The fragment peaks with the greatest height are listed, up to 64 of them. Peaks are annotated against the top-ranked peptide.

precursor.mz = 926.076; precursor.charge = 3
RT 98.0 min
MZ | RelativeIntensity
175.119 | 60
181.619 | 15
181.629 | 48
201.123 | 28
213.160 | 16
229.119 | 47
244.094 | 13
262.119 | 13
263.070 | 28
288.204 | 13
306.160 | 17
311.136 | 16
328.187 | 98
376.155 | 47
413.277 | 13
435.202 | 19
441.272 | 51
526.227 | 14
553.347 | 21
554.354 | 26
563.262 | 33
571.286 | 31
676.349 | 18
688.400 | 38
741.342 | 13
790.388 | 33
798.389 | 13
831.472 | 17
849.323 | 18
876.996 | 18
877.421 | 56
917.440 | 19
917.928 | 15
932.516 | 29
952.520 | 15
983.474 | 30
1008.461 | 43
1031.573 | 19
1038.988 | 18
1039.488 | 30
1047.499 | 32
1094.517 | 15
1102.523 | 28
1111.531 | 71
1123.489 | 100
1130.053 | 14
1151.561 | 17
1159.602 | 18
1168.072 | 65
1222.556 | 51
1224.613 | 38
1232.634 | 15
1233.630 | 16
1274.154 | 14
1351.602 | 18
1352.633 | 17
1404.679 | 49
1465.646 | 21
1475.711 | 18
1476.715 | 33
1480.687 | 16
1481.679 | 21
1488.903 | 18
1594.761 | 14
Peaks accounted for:
175.119 y1
306.160 y2
435.202 y3
563.262 y4
676.349 y5
790.388 y6
877.421 y7
1008.461 y8
1123.489 y9
1222.556 y10
1351.602 y11
1465.646 y12
849.323 b8
311.136 b3-H2O
526.227 b5-H2O
Putative peptide: EAQNTCAMLTTFNEVDMSNIQEMR - almost certain
PTMs: none | Chemical formula: C112H182N32O42S4 | Calculated mass: 2775.1972 Da | Share of listed intensity explained: 28% | Cleavages seen: 13 of 23 | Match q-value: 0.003 | Measured neutral mass: 2775.206 Da | Order taken from the database: E1-M8, L9-F12

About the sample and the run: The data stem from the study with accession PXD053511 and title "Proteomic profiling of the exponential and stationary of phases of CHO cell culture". Sample origin: Cricetulus griseus. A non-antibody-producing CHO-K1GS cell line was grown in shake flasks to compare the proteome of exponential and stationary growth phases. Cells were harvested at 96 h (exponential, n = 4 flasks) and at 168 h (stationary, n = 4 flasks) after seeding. The sample: strain: CHO-K1GS (non-antibody producing); material: cell pellet; medium: CD FortiCHO with 4 mM L-glutamine; treatment: cycloheximide before harvest; dose: 100 µg/ml for 5 min; time: 96 h (exponential phase). The enzyme used for digestion was trypsin. The mass spectrometer used was Orbitrap Eclipse, with HCD as the fragmentation method.